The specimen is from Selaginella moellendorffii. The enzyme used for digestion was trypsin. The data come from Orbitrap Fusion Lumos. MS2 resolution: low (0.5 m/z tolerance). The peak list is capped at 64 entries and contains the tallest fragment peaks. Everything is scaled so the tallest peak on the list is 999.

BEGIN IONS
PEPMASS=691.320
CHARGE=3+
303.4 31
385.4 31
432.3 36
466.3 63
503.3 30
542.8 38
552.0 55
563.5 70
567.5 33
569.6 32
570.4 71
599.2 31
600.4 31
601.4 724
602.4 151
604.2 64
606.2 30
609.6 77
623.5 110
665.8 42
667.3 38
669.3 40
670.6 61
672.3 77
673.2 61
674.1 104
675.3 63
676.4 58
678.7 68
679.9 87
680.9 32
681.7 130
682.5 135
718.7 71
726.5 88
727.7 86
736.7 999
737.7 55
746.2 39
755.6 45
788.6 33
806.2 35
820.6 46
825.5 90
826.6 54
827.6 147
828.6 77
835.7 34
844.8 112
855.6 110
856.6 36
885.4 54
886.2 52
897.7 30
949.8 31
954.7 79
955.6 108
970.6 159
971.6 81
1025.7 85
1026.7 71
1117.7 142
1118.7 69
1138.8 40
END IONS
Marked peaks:
y2 +QR	303.4
y3 +E	432.3
y4 +M	563.5
y5 +Y	726.5
y6 +E	855.6
y7 +D	970.6
y8 +F	1117.7
y9++ +K	623.5
y11++ +PE	736.7
y13++ +TD	844.8
b3 +RLD	385.4
b5 +TD	601.4
b7 +PE	827.6
b8 +K	955.6
b9++ +F	552.0
b10++ +D	609.6
b11++ +E	674.1
b12++ +Y	755.6
b5 13C	602.4
b7 13C	828.6
y6 13C	856.6
y7 13C	971.6
y8 13C	1118.7
Match: RLDTDPEKFDEYMEQR, 99%
Mods: none
Chemical formula: C88H134N24O32S
Monoisotopic mass: 2070.9317 Da
Cleavages seen: 10 of 15
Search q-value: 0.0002